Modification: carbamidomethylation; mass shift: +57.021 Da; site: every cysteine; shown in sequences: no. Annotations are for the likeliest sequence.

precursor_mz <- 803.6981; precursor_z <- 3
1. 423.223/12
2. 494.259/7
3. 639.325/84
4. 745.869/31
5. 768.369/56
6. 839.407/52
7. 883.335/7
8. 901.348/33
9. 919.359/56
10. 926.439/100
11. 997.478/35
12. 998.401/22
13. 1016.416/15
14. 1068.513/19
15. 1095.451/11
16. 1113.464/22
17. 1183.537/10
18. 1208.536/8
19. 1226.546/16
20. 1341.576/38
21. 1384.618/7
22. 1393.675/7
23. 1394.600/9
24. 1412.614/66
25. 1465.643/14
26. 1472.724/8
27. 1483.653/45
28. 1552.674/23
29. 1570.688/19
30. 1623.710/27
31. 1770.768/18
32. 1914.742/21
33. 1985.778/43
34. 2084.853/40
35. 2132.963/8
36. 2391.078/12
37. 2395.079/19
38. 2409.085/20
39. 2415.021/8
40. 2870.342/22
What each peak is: 639.325 -> y5, 768.369 -> y6, 839.407 -> y7, 926.439 -> y8, 997.478 -> y9, 1068.513 -> y10, 1183.537 -> y11, 1393.675 -> y13, 745.869 -> y14++, 919.359 -> b9, 1016.416 -> b10, 1113.464 -> b11, 1226.546 -> b12, 1341.576 -> b13, 1412.614 -> b14, 1483.653 -> b15, 1570.688 -> b16, 1770.768 -> b18, 1472.724 -> y14-H2O, 901.348 -> b9-H2O, 998.401 -> b10-H2O, 1095.451 -> b11-H2O, 1208.536 -> b12-H2O, 1394.600 -> b14-H2O, 1465.643 -> b15-H2O, 1552.674 -> b16-H2O, 1623.710 -> b17-H2O, 1384.618 -> a14, 2409.085 -> precursor, 423.223 -> int. PPID, 494.259 -> int. PPIDA
Suggested sequence: TATCHSSSSPPIDAASAEPYGFR
Certainty: good, 90%
Modifications: only the fixed ones; Formula: C102H153N29O37S; Mass error: +0.9 ppm; Intensity explained: 83%; Backbone bonds with an ion: 10 of 22; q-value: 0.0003; Species: Homo sapiens

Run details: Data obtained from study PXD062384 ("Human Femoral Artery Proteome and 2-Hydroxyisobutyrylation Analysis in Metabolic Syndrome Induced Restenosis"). Organism(s): Homo sapiens. Proteins were proteolysed with trypsin. The peptides were measured on timsTOF Pro. Multiply charged fragments may be listed at their singly charged m/z, since the data were charge-deconvoluted.